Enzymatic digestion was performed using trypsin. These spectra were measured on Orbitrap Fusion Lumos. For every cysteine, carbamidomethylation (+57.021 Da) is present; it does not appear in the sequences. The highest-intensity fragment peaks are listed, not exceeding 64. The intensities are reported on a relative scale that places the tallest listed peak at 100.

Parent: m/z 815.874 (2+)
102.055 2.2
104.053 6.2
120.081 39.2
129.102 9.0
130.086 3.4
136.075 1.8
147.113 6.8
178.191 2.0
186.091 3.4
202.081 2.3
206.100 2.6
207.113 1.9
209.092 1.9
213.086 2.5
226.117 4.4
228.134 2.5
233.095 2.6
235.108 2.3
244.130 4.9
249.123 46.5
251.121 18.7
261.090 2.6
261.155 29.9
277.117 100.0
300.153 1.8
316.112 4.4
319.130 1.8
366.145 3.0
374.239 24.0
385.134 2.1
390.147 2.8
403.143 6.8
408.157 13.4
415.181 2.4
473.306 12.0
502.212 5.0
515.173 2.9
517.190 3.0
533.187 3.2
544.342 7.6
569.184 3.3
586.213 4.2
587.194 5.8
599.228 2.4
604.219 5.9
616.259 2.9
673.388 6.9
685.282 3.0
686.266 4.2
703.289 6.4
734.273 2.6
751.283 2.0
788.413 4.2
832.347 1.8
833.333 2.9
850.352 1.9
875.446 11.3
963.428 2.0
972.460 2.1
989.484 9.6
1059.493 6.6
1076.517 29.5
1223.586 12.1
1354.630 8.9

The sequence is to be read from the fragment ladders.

The neutral mass is 1629.733 Da for the 2+ precursor at m/z 815.874.

y ladder (C-terminus first), start = water + proton (19.018):
y1 147.113: +128.095 = K
y2 261.155: +114.042 = N
y3 374.239: +113.084 = L/I
y4 473.306: +99.067 = V
y5 544.342: +71.036 = A
y6 673.388: +129.046 = E
y7 788.413: +115.025 = D
y8 875.446: +87.033 = S
y9 989.484: +114.038 = N
y10 1076.517: +87.033 = S
y11 1223.586: +147.069 = F
y12 1354.630: +131.044 = M
Subtract the last y ion from the whole peptide (MH+): 276.11 = a mass that would fit E + F

b ions read from the N-terminal end; the starting point is a proton (1.007):
b2 277.117: +276.110 = a mass that would fit E + F
b3 408.157: +131.040 = M

Together the steps give [276.110]MFSNSDEAVLNK, with each open stretch written as its mass. Each L may be isoleucine.

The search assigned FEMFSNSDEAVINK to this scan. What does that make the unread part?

Gap 276.110 -> FE (276.111)
Peptide mass: 1629.734 Da (calculated).

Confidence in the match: confident
Fragment assignments: 147.11 [y1], 261.16 [y2], 374.24 [y3], 473.31 [y4], 544.34 [y5], 673.39 [y6], 788.41 [y7], 875.45 [y8], 989.48 [y9], 1076.52 [y10], 1223.59 [y11], 1354.63 [y12], 277.12 [b2], 408.16 [b3], 129.10 [y1-H2O], 130.09 [y1-NH3], 244.13 [y2-NH3], 972.46 [y9-NH3], 1059.49 [y10-NH3], 390.15 [b3-H2O], 249.12 [a2], 202.08 [internal-SN], 207.11 [internal-FS-CO], 228.13 [internal-IN], 233.10 [internal-EM-CO], 235.11 [internal-FS], 261.09 [internal-EM], 300.15 [internal-EAV], 316.11 [internal-DEA], 366.15 [internal-MFS], 403.14 [internal-SDEA], 415.18 [internal-DEAV], 102.06 [imm. E], 104.05 [imm. M], 120.08 [imm. F]